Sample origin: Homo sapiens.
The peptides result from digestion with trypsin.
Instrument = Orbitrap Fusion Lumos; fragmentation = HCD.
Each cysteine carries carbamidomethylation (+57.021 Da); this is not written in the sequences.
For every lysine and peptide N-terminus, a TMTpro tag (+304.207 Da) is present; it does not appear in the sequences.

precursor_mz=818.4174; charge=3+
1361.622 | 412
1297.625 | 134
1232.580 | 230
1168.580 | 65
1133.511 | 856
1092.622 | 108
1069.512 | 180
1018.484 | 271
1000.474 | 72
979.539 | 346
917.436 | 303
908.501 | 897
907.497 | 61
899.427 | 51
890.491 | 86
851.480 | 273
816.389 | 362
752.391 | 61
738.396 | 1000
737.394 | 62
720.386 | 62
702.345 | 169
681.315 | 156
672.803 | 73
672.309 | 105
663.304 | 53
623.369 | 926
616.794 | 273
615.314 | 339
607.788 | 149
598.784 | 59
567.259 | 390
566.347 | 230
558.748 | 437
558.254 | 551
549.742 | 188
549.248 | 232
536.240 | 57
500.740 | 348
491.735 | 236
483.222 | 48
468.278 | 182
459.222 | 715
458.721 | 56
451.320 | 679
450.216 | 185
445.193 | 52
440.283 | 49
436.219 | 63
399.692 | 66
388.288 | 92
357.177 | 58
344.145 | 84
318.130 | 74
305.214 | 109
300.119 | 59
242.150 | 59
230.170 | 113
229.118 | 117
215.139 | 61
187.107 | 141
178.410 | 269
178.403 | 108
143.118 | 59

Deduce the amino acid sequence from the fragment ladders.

Precursor (3+) at m/z 818.4174: neutral mass 2452.230 Da.

Reading from the C-terminal end, the y series starts at water plus a proton (19.018):
y1 451.320: +432.302 = K(+304.21)
y2 566.347: +115.027 = D
y3 623.369: +57.022 = G
y4 738.396: +115.027 = D
y5 851.480: +113.084 = L/I
y6 908.501: +57.021 = G
y7 979.539: +71.038 = A
y8 1092.622: +113.083 = L/I
Gap from the last y ion to MH+: 1360.62 = unidentified residues

b series, N-terminal end first, starting from the mass of a proton (1.007):
b1 468.278: +467.271 = Y with the terminal +304.21
b2 615.314: +147.036 = M(+15.99)
b3 702.345: +87.031 = S
b4 816.389: +114.044 = N
b5 917.436: +101.047 = T
b6 1018.484: +101.048 = T
b7 1133.511: +115.027 = D
b8 1232.580: +99.069 = V
b9 1361.622: +129.042 = E

The matching peptide is YM[+15.9949]SNTTDVELAGLDGDK; 2452.229 Da is its calculated mass. The mass differences alone cannot distinguish L from I.

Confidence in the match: almost certain, 99%
Peak annotations: internal-VE = 229.118, internal-LAG = 242.150, internal-TTD-H2O = 300.119, tag ion = 305.214, internal-TTD = 318.130, internal-DVE = 344.145, internal-AGLD = 357.177, a1 = 440.283, internal-TDVE = 445.193, y1 = 451.320, b1 = 468.278, y2 = 566.347, b2 = 615.314, y3 = 623.369, b3 = 702.345, y4-H2O = 720.386, y4 = 738.396, b4-CH4SO = 752.391, b4 = 816.389, y5 = 851.480, y6-H2O = 890.491, b5-H2O = 899.427, y6 = 908.501, b5 = 917.436, y7 = 979.539, b6-H2O = 1000.474, b6 = 1018.484, b7-CH4SO = 1069.512, y8 = 1092.622, b7 = 1133.511, b8-CH4SO = 1168.580, b8 = 1232.580, b9-CH4SO = 1297.625, b9 = 1361.622